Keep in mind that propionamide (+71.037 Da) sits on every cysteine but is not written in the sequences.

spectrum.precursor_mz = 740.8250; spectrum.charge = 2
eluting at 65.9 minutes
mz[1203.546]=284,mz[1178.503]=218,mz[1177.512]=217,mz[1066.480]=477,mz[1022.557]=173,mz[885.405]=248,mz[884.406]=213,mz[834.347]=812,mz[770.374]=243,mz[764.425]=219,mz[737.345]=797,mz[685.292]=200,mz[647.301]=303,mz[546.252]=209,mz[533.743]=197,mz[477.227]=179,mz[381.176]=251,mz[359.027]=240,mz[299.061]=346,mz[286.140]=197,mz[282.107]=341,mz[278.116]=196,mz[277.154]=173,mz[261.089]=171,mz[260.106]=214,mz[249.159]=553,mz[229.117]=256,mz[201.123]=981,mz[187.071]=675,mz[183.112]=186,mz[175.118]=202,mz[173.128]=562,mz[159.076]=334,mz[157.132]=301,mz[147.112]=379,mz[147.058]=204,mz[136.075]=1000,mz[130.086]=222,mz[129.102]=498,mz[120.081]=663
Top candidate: DPSVFTPPSTCQM
Estimated probability: 85%
Could also be: anything else - 15%
Modified residues: only the fixed ones
Chemical formula: C63H97N15O22S2
Explained intensity: 25%
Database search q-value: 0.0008
Measured neutral mass: 1479.635 Da
Peptide ends: one end was not made by the enzyme
Stretches of unproven order: D1-F5, P7-C11, Q12-M13
Labelled peaks: 834.35 y7, 120.08 imm. F, 282.11 b3-H2O, 647.30 b6, 381.18 b4-H2O, 260.11 y2-H2O, 546.25 b5, 685.29 internal PPSTCQ, 286.14 internal PST, 278.12 y2, 261.09 y2-NH3

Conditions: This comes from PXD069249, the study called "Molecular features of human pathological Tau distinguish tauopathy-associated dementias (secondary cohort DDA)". Source species: Homo sapiens. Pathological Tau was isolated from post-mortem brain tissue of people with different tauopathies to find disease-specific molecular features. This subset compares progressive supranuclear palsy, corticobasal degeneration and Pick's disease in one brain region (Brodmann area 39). Experimental condition: material: brain tissue, Brodmann area 39; extract: sarkosyl-insoluble fraction; clinical group: Pick's disease. Proteolytic enzyme: trypsin. Instrument used: Q Exactive HF. Fragmentation used: HCD.